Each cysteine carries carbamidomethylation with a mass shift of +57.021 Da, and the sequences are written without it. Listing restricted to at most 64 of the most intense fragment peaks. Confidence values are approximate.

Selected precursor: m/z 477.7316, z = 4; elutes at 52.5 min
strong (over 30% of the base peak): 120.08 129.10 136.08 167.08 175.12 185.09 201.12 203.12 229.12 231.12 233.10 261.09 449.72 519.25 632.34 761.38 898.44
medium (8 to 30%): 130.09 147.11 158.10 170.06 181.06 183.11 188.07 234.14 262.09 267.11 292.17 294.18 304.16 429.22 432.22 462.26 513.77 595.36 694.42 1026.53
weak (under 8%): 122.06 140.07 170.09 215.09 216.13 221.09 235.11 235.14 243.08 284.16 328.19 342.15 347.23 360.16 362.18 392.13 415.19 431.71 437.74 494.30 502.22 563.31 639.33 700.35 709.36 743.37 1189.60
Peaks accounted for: 136.08 -> Imm-Y; 175.12 -> y1; 233.10 -> a2; 243.08 -> b2-18; 261.09 -> b2; 304.16 -> y2; 328.19 -> internal VEV; 342.15 -> internal EMV-18; 360.16 -> internal EMV; 392.13 -> b3; 415.19 -> y3-17; 429.22 -> internal YKH; 432.22 -> y3; 449.72 -> y7(2+); 502.22 -> y4-17; 513.77 -> y8(2+); 519.25 -> y4; 632.34 -> y5; 700.35 -> y11-18(2+); 709.36 -> y11(2+); 743.37 -> y6-18; 761.38 -> y6; 898.44 -> y7; 1026.53 -> y8; 1189.60 -> y9
Candidate: MEMVEVYKHELSQER
Chance of being right: 99%
Mods: none; Mass error: +2.9 ppm; Cleavages seen: 12 of 14; Protein: DUF4139 domain-containing protein (TDE_1089, Q73NR3); Position in protein: 243-257; Taxon: Treponema denticola; Measured neutral mass: 1906.897 Da

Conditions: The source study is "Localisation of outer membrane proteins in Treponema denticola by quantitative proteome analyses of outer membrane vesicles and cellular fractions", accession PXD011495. Material from Treponema denticola ATCC 35405 was analysed. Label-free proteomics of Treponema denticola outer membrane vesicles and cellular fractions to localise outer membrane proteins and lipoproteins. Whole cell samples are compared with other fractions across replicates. The sample: strain: ATCC 35405. Peptides were produced with trypsin as the protease. The instrument in this experiment was Q Exactive; ions were fragmented by HCD.